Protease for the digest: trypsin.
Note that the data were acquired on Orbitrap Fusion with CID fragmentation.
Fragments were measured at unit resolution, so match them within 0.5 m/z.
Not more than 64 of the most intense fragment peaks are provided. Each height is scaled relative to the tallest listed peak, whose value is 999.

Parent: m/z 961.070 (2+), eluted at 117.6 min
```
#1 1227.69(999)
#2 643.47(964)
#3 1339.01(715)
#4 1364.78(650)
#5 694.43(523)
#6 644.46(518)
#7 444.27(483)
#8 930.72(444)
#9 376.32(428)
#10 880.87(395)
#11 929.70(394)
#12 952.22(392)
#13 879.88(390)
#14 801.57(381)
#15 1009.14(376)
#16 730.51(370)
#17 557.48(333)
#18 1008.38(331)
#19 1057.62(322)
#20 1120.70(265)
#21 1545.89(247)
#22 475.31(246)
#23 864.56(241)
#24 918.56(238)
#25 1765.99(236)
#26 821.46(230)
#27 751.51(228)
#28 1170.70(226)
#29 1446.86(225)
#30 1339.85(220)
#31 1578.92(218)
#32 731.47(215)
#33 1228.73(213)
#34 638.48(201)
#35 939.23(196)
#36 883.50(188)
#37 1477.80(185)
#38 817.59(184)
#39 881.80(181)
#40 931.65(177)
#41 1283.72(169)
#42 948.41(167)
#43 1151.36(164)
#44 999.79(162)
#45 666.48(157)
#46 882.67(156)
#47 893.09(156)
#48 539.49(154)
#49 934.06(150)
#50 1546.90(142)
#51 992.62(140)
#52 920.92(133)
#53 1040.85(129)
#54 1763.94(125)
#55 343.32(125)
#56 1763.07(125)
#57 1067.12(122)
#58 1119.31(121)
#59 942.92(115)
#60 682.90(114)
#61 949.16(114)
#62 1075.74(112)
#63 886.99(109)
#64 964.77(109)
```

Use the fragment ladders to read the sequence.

Precursor (2+) at m/z 961.070: neutral mass 1920.125 Da.

With water plus a proton (19.018) as the starting point, the y ladder from the C-terminus reads:
y1 376.32: +357.30 = K(+229.16)
y2 475.31: +98.99 = V
y3 638.48: +163.17 = Y
y4 801.57: +163.09 = Y
y5 929.70: +128.13 = Q
y6 1057.62: +127.92 = Q
y7 1170.70: +113.08 = L/I
y8 1227.69: +56.99 = G
y9 1364.78: +137.09 = H
y10 1477.80: +113.02 = L/I
y11 1578.92: +101.12 = T
From the last y ion to the whole peptide (MH+): 342.21 = L/I with the terminal +229.16

The b series goes from the N-terminus, and its starting value is a proton (1.007):
b1 343.32: +342.31 = L/I with the terminal +229.16
b2 444.27: +100.95 = T
b3 557.48: +113.21 = L/I
b4 694.43: +136.95 = H
b5 751.51: +57.08 = G
b6 864.56: +113.05 = L/I
b7 992.62: +128.06 = Q
b8 1120.70: +128.08 = Q
b9 1283.72: +163.02 = Y
b10 1446.86: +163.14 = Y
b11 1545.89: +99.03 = V
Last b ion to MH+ minus water: 357.23 = K(+229.16)

The sequence assigned to this spectrum is [TMT6plex]-LTLHGLQQYYVK[TMT6plex], and its computed mass is 1920.124 Da. The ladders do not distinguish L from I.

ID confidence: confident, 99%
Assigned peaks: b1 343.32 | y1 376.32 | b2 444.27 | y2 475.31 | b3-18 539.49 | b3 557.48 | y3 638.48 | a4 666.48 | y9(2+) 682.90 | b4 694.43 | b5 751.51 | y4 801.57 | b6 864.56 | y5 929.70 | precursor-18(2+) 952.22 | b7 992.62 | y6 1057.62 | b8 1120.70 | y7 1170.70 | y8 1227.69 | y8 iso1 1228.73 | b9 1283.72 | y9 1364.78 | b10 1446.86 | y10 1477.80 | b11 1545.89 | b11 iso1 1546.90 | y11 1578.92